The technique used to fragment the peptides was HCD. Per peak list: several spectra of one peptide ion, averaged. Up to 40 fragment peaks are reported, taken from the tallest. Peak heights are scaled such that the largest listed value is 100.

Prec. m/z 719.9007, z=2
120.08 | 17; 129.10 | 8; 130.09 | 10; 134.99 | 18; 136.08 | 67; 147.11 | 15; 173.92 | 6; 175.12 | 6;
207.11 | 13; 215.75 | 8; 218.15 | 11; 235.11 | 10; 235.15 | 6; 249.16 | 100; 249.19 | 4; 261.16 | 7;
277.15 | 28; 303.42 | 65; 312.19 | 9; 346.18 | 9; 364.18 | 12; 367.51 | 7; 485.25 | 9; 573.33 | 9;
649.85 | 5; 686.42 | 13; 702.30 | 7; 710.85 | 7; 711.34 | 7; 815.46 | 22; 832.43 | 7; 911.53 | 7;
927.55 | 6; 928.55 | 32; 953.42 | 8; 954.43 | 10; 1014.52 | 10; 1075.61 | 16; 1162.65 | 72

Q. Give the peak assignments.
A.
120.08	imm(F)
129.10	y1-H2O
130.09	y1-NH3
136.08	imm(Y)
147.11	y1
207.11	int. SF-CO
218.15	y2
235.11	int. SF
249.16	a2
261.16	int. FL
277.15	b2
346.18	b3-H2O
364.18	b3
573.33	y5
686.42	y6
815.46	y7
911.53	y8-NH3
928.55	y8
1075.61	y9
1162.65	y10

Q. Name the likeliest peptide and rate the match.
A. YISFLELNQIAK (almost certain, 99%)

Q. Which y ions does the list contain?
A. y1, y2, y5, y6, y7, y8, y9 and y10.

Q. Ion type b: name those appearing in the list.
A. b2 and b3.